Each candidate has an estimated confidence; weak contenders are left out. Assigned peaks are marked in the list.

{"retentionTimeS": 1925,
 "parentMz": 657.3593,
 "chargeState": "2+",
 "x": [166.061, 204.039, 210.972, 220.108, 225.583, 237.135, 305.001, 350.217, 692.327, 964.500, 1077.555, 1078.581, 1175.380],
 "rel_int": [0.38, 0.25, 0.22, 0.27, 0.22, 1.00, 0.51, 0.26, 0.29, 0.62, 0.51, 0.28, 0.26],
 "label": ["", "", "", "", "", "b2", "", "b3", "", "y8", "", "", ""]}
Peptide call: VHLYGGYHVLR (0.60)

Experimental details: The biological source of the sample is Mycobacterium tuberculosis. The sample: material: cells; medium: Middlebrook 7H9 with OADC; extract: whole-cell lysate, in-gel trypsin digest. Digestion: trypsin. Instrument | Q Exactive.